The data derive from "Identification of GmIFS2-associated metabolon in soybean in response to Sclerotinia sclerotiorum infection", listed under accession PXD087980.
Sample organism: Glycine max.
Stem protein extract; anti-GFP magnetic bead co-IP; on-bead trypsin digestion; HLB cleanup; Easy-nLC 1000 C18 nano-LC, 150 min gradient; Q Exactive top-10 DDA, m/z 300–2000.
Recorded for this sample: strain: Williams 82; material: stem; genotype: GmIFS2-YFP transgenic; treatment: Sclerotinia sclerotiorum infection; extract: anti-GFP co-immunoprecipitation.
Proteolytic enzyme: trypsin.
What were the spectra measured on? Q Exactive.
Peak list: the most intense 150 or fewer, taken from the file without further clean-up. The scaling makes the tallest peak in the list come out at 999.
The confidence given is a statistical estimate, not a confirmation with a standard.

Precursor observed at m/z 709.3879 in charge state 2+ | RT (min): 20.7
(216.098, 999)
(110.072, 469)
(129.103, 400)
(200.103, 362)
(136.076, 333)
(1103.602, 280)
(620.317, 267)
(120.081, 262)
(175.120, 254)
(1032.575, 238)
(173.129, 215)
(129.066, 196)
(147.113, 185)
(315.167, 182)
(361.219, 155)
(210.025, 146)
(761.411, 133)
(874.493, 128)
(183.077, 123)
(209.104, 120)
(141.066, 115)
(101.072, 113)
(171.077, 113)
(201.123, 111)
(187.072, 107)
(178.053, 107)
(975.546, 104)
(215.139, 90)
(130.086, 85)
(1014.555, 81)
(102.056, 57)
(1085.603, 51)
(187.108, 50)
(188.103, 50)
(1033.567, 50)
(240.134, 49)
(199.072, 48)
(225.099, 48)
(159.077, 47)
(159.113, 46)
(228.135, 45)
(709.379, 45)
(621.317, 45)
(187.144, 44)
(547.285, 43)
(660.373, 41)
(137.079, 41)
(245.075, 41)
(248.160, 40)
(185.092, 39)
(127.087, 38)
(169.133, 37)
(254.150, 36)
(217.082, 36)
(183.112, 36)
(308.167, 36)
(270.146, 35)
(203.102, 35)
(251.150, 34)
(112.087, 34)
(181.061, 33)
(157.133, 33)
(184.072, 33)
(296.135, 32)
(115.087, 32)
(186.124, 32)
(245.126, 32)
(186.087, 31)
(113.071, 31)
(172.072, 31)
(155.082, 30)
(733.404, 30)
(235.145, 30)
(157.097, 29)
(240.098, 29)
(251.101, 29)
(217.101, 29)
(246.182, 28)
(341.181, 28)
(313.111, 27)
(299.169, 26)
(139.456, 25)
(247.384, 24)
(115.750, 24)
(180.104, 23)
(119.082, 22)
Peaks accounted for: 112.087 (immonium R-NH3), 175.120 (y1), 188.103 (a2), 199.072 (b2-NH3), 216.098 (b2), 217.101 (b2 iso1), 228.135 (int. VAG), 245.126 (y2-NH3), 315.167 (b3), 361.219 (y3), 547.285 (y5), 660.373 (y6), 761.411 (y7), 874.493 (y8), 975.546 (y9), 1014.555 (y10-H2O), 1032.575 (y10), 1085.603 (y11-H2O), 1103.602 (y11)
Sequence: TNVAGTLTLADVSR
Confidence in the match: 0.99
Not ruled out: none close
Modified residues: none; Chemical formula: C59H104N18O22; Precursor error: +2.8 ppm; Share of listed intensity explained: 34%